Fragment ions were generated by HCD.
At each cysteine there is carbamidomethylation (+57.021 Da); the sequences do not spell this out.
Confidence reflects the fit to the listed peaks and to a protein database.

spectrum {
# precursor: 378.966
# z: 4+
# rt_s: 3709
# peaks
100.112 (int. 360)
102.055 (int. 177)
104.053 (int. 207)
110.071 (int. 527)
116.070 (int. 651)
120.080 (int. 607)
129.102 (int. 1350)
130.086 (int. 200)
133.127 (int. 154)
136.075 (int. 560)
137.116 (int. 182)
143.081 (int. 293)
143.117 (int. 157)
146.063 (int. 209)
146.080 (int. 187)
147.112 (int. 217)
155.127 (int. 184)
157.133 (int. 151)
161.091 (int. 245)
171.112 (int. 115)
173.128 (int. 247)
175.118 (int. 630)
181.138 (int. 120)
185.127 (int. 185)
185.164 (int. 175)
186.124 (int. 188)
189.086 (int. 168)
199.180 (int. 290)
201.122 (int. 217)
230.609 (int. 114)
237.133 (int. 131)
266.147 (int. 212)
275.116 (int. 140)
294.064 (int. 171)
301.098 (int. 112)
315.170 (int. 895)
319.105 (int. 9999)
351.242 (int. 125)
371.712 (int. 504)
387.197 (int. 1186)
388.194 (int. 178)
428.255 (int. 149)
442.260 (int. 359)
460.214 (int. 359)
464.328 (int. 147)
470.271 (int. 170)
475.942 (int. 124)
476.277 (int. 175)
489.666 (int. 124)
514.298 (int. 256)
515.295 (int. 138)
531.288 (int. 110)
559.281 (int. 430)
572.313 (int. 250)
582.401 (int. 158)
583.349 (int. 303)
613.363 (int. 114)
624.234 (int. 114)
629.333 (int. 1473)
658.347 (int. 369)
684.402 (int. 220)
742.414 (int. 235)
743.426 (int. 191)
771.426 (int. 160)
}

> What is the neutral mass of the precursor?
Result 1511.835 Da; calc: (m/z − 1.00728) × 4.

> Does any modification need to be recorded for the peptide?
No modification to report.

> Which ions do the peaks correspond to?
[(161.091, "a2"), (175.118, "y1"), (189.086, "b2"), (230.609, "b4(2+)"), (315.170, "y6(2+)"), (371.712, "y7(2+)"), (387.197, "y3"), (428.255, "y8(2+)"), (442.260, "y12(3+)"), (460.214, "b4"), (470.271, "internal DRVV"), (475.942, "y13(3+)"), (476.277, "y13(3+) iso1"), (515.295, "y4"), (531.288, "a5"), (559.281, "b5"), (572.313, "y5"), (629.333, "y6"), (658.347, "b6"), (742.414, "y7"), (771.426, "b7")]

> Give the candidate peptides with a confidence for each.
STDRVVLIGGKPDR
Match confidence: near certain, 99%

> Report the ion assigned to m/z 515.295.
The peak at m/z 515.295 comes from y4, that is, the last 4 residues (KPDR), charge 1+.

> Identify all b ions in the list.
b2, b4, b5, b6 and b7.